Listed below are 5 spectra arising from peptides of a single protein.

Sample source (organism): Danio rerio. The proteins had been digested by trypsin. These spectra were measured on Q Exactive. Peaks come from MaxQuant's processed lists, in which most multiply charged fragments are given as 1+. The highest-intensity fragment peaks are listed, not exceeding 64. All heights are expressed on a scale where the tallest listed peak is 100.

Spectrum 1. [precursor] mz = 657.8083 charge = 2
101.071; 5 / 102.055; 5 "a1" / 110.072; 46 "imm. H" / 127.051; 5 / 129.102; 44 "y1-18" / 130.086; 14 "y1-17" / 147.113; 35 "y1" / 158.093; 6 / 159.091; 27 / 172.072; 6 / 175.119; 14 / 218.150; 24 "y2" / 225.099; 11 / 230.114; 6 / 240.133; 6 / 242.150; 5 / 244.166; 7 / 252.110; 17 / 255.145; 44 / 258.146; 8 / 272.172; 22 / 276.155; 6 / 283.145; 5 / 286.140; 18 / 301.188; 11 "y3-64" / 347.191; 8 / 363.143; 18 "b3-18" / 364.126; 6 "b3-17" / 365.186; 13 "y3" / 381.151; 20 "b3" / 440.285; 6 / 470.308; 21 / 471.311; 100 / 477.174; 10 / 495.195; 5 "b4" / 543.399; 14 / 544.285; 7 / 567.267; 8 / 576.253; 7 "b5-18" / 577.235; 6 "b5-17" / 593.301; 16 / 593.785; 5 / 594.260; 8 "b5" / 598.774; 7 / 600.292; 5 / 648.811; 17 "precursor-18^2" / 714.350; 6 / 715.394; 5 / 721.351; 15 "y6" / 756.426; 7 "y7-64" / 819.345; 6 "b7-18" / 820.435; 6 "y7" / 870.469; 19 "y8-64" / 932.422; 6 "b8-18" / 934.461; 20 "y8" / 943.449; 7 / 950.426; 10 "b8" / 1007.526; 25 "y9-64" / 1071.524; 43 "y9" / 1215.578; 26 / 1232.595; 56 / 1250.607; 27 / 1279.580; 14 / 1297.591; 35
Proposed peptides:
1) ENHNVENIM[Oxidation]AK 99%

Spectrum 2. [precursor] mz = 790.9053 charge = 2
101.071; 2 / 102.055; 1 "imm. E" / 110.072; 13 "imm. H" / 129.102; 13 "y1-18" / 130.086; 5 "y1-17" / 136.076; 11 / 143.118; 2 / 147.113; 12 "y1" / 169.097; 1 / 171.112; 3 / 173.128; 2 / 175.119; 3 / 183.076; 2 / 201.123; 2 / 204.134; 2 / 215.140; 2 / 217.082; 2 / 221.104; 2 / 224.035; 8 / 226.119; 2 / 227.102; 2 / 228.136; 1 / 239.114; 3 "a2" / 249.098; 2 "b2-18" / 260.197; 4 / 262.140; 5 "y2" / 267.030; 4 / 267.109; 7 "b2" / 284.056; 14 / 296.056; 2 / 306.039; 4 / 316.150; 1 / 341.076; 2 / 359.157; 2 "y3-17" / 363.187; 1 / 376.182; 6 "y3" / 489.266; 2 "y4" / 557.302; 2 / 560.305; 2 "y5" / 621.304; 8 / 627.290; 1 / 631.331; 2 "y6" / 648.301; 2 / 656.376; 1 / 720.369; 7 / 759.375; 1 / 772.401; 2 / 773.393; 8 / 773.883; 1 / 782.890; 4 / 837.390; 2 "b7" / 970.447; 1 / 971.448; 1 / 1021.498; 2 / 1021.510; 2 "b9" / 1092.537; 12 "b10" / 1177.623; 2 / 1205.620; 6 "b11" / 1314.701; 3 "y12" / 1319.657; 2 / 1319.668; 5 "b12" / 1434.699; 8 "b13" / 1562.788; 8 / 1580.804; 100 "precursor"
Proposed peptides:
1) HEGLERDLAALNDK 99%

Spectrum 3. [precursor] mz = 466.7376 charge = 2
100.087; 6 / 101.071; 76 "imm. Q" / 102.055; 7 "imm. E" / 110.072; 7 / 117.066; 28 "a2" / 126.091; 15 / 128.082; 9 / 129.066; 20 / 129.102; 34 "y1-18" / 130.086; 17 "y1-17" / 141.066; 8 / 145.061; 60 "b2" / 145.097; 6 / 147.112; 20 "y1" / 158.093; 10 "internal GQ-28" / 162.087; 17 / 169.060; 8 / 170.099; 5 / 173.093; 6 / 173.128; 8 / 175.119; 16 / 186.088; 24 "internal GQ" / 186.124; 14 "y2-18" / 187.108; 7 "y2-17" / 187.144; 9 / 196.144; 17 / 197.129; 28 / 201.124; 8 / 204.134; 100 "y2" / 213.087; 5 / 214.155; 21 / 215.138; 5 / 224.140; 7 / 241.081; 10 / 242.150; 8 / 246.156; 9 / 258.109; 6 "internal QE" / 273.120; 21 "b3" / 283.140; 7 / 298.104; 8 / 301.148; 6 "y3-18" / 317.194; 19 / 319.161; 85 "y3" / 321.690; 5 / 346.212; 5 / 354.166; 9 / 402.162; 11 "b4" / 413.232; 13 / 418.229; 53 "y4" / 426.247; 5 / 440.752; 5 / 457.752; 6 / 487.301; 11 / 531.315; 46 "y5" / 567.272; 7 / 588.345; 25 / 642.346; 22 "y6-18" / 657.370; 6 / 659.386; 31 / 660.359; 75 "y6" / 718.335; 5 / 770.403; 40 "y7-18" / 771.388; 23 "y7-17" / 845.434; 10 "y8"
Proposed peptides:
1) SGQELVDGK 99%

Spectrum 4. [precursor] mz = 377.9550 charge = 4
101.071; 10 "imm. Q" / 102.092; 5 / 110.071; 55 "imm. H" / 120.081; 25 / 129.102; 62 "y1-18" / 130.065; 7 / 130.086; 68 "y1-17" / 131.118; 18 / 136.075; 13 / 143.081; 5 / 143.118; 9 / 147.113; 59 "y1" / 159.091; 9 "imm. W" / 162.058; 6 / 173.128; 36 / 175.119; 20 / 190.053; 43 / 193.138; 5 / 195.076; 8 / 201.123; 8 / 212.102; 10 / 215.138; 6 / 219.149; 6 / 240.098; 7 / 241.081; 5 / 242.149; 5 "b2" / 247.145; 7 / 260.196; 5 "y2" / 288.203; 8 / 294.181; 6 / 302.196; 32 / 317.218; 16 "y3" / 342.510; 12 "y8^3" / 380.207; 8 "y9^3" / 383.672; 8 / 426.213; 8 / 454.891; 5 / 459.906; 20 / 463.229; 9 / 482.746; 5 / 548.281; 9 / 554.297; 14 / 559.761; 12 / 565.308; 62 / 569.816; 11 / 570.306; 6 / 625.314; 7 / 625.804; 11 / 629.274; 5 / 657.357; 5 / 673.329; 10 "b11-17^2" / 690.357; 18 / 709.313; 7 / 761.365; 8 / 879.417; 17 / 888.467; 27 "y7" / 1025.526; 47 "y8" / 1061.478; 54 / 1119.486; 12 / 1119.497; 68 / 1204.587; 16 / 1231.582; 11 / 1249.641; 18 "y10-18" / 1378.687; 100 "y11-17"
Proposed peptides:
1) LQELHNRWDGLK 99%

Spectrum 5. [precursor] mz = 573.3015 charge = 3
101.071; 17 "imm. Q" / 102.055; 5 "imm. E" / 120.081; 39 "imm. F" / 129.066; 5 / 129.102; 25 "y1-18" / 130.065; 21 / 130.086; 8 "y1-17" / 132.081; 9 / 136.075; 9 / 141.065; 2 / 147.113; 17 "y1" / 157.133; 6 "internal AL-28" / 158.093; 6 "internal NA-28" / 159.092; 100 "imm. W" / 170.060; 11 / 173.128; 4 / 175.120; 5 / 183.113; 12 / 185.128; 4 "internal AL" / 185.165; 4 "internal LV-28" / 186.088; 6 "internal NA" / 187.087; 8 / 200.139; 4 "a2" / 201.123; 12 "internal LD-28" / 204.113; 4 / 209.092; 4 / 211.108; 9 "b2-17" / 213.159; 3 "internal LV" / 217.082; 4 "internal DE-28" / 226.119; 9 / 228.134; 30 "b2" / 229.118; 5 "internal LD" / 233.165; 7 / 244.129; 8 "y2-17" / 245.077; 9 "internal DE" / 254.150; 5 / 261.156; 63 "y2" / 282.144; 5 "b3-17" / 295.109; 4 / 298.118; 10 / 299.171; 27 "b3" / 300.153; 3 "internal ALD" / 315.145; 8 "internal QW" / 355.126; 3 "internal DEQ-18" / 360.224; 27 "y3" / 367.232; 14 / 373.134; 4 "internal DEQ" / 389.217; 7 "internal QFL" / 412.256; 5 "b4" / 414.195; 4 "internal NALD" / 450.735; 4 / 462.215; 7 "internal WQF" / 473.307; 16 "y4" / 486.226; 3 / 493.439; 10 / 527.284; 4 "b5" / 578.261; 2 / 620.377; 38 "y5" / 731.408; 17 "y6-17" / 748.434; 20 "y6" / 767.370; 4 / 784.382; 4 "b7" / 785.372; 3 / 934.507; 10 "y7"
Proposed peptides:
1) LNALDEQWQFLVNK 99%

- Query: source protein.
  Spectrin alpha chain, non-erythrocytic 1 (sptan1, A0A8M9PQF2).